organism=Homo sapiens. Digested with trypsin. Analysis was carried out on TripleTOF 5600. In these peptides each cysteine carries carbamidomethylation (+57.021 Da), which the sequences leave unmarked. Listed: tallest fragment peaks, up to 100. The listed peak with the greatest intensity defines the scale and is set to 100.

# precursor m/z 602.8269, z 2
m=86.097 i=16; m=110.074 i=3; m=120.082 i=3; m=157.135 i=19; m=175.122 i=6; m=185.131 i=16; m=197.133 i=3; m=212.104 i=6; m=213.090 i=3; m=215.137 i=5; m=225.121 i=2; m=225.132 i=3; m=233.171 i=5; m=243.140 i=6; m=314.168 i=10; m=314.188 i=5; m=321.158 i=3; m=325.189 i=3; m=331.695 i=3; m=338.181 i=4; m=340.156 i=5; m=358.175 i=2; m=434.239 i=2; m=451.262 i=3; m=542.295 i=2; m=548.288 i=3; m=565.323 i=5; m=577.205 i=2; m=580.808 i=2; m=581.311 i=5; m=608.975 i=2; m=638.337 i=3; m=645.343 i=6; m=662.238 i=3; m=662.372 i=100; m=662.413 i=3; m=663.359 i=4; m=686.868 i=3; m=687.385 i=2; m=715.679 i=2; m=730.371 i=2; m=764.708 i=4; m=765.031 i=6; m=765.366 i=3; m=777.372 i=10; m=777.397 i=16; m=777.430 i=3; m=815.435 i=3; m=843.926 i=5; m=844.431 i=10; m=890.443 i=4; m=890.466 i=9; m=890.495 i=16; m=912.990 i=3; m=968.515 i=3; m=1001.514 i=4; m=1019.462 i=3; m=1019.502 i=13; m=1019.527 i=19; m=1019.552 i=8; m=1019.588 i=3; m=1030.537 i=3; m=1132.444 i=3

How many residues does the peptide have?
It has 10 residues.

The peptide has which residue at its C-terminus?
Arginine [R].

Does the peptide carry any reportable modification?
No reportable modification.

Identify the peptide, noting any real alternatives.
GKELNCKSIR (95%)

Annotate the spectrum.
663.359: y5 | 777.397: y6 | 890.495: y7 | 1019.527: y8 | 542.295: b5 | 1030.537: b9 | 645.343: y5-18 | 1001.514: y8-18 | 86.097: immonium L/I

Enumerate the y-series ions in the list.
y5, y6, y7 and y8.

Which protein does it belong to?
Dynein axonemal heavy chain 10 (DNAH10, Q8IVF4), residues 2554 to 2563.